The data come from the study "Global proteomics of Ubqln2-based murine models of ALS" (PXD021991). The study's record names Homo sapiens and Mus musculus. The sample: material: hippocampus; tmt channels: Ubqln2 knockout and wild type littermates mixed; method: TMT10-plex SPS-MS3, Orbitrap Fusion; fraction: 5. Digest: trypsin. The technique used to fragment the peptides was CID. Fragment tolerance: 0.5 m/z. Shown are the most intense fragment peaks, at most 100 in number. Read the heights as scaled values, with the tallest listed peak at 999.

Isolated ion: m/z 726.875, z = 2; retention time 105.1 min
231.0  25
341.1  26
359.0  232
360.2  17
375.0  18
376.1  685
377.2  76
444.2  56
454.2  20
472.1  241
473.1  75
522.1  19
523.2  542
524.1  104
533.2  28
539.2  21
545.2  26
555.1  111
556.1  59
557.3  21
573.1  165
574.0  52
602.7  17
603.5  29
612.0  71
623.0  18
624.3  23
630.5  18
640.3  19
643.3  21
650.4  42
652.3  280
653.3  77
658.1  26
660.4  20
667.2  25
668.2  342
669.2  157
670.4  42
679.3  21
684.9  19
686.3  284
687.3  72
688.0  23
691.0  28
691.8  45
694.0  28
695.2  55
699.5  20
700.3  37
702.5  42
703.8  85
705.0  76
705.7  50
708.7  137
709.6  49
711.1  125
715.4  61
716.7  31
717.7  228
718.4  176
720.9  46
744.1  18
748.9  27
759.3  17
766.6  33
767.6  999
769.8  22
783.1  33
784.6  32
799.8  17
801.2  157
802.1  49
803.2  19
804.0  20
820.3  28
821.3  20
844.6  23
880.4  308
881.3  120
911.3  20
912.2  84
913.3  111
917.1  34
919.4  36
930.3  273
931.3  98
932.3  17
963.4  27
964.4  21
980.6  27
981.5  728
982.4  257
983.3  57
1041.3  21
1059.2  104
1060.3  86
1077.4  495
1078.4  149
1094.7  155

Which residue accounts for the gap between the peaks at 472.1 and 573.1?
Here the gap is 101.0, a match for threonine (T) with its residue mass of 101.0.

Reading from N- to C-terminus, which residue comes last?
It is lysine (K).

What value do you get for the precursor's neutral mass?
Applying (m/z − 1.00728) × 2 yields 1451.735 Da.

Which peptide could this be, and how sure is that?
1. DDQITLDEFK[TMT6plex], 0.99

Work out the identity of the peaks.
- 231.0: b2
- 359.0: b3
- 376.1: y1
- 377.2: y1 iso1
- 472.1: b4
- 473.1: b4 iso1
- 523.2: y2
- 524.1: y2 iso1
- 545.2: a5
- 555.1: b5-H2O
- 573.1: b5
- 574.0: b5 iso1
- 652.3: y3
- 653.3: y3 iso1
- 668.2: b6-H2O
- 686.3: b6
- 687.3: b6 iso1
- 717.7: parent-H2O²⁺
- 801.2: b7
- 802.1: b7 iso1
- 880.4: y5
- 881.3: y5 iso1
- 912.2: b8-H2O
- 913.3: b8-NH3
- 930.3: b8
- 931.3: b8 iso1
- 963.4: y6-H2O
- 981.5: y6
- 982.4: y6 iso1
- 1077.4: b9
- 1078.4: b9 iso1
- 1094.7: y7

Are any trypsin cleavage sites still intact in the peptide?
No, none.